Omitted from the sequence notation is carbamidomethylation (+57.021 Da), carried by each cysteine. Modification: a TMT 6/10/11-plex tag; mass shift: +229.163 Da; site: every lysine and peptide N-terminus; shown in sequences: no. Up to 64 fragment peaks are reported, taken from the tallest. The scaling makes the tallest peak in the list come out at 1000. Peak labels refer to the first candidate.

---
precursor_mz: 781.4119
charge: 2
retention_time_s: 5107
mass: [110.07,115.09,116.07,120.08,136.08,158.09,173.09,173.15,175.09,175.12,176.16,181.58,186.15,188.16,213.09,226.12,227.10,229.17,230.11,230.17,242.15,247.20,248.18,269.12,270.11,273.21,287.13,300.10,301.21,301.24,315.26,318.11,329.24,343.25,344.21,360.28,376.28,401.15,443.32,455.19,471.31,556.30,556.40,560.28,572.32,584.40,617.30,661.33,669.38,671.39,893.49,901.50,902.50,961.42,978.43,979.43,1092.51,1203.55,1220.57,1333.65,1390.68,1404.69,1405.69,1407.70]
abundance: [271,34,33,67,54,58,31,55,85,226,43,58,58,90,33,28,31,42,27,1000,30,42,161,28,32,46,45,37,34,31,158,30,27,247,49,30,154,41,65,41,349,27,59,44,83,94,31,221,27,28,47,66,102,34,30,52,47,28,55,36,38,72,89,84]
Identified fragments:
- 230.17: intact tag
- 471.31: b2
- 343.25: b1
- 175.12: y1
- 661.33: y6
- 315.26: a1
- 584.40: b3
- 901.50: b5
- 443.32: a2
- 556.40: a3
- 158.09: y1-NH3
- 287.13: y2-NH3
- 560.28: y5
- 978.43: y8
- 230.11: TAG internal
Matches:
#1 LQIW(ox)DTAGQER	0.50
#2 LQLW(ox)DTAGQER	0.15
The I/L forms fit the peaks equally well.
Observed mass: 1560.809 Da

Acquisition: The sample analysed here came from Mus musculus. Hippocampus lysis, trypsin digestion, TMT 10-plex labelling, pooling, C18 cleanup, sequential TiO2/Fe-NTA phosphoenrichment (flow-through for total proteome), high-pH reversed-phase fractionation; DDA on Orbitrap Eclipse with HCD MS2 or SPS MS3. The sample: strain: C57BL/6J background; material: hippocampus; time: postnatal day 20; extract: total proteome (phospho-enrichment flow-through), high-pH reversed-phase fraction; tmt mix: 5 control and 5 Ndr1/2 double knockout hippocampi; fraction: high-pH fraction 4. Proteolysis was carried out with trypsin. MS/MS on Orbitrap Eclipse, fragmentation by HCD.